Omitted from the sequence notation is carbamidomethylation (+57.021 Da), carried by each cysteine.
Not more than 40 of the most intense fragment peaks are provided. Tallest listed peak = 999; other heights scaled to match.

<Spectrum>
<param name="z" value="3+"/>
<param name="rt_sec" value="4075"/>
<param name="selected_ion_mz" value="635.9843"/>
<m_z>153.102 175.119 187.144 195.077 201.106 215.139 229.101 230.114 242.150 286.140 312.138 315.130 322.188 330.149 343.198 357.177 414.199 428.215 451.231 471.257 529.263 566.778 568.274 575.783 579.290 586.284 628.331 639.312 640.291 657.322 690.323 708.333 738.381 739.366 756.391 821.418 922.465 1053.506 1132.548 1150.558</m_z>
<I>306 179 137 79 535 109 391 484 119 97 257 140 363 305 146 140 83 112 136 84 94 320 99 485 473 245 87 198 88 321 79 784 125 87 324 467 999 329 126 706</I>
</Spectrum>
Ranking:
* TQLQDAVPMTLEQEFR: 99%
Mods: none
Calculated mass: 1904.9302 Da
Error: +0.4 ppm
Matched intensity: 95%
Assignments:
ion	m/z
y1	175.12
internal-TL-28	187.14
internal-PM-28	201.11
internal-TL	215.14
internal-PM	229.10
b2	230.11
internal-QL	242.15
internal-DAV	286.14
internal-PMT-18	312.14
internal-QDA	315.13
y2	322.19
internal-PMT	330.15
b3	343.20
internal-LQD	357.18
internal-QDAV	414.20
internal-LQDA	428.22
y3	451.23
b4	471.26
y9-18(2+)	566.78
b5-18	568.27
y9(2+)	575.78
y4	579.29
b5	586.28
b6-18	639.31
b6-17	640.29
b6	657.32
y5-18	690.32
y5	708.33
b7-18	738.38
b7-17	739.37
b7	756.39
y6	821.42
y7	922.47
y8	1053.51
y9-18	1132.55
y9	1150.56

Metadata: The study's record names Sulfurospirillum multivorans and Sulfurospirillum cavolei NBRC 109482. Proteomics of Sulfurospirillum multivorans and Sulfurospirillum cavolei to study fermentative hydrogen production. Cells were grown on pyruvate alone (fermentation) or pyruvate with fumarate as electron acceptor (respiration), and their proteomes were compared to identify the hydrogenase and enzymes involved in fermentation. Sample details: material: cells; extract: crude extract, short SDS gel cleanup. Digestion: trypsin. Which instrument and fragmentation? Orbitrap Fusion and HCD.